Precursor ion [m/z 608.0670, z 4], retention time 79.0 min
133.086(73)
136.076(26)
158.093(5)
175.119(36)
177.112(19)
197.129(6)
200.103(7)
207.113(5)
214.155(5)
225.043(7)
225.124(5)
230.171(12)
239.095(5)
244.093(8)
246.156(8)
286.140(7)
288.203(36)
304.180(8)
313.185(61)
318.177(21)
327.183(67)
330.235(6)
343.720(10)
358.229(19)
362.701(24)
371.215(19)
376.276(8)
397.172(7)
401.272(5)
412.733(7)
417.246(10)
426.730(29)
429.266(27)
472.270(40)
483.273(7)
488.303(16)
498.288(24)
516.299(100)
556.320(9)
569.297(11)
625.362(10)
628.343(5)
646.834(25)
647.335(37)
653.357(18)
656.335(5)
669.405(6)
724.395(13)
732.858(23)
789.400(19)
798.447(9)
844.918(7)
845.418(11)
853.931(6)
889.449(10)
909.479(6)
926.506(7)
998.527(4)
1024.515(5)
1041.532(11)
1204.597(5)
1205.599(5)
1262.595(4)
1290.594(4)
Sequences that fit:
1. (tmt)-QASHAQLGDAYDQEIRELR, probability 0.99
Monoisotopic mass: 2428.2298 Da
Mass error: +3.7 ppm
Intensity explained: 78%
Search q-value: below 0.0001
Source protein: Neurofilament medium polypeptide (Nefm, P08553)
Organism: Mus musculus
Measured neutral mass: 2428.239 Da
Order not shown by the fragments: G8-D9, A10-D12, Q13-E14, I15-R16
Identified fragments: 136.076: Y immonium | 158.093: y1-17 | 175.119: y1 | 200.103: AQ internal | 230.171: intact tag | 244.093: DQ internal | 286.140: LGD internal | 288.203: y2 | 313.185: AQL internal | 318.177: b4-18^2 | 327.183: b4^2 | 330.235: a1 | 343.720: y5^2 | 358.229: b1 | 362.701: b5^2 | 401.272: a2 | 417.246: y3 | 426.730: b6^2 | 429.266: b2 | 472.270: y7^2 | 483.273: b7^2 | 488.303: a3 | 498.288: b3-18 | 516.299: b3 | 556.320: y4-17 | 569.297: b9^2 | 625.362: a4 | 646.834: y10^2 | 647.335: y10^2 isotope | 653.357: b4 | 669.405: y5-17 | 724.395: b5 | 732.858: y12^2 | 789.400: y13^2 | 798.447: y6-17 | 844.918: y14-17^2 | 845.418: y14-17^2 isotope | 926.506: y7-17 | 1041.532: y8-17 | 1204.597: y9-17 | 1205.599: y9-17 isotope

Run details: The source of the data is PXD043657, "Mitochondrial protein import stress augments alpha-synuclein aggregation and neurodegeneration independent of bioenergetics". This sample is of Mus musculus origin. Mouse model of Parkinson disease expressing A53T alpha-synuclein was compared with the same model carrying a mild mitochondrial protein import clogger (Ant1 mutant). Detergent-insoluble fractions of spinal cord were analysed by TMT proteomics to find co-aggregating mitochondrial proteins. Experimental condition: material: spinal cord, Triton X-100 insoluble fraction; extract: 0.5% Triton X-100 insoluble fraction. Enzyme: trypsin. Instrument: Orbitrap Fusion Lumos.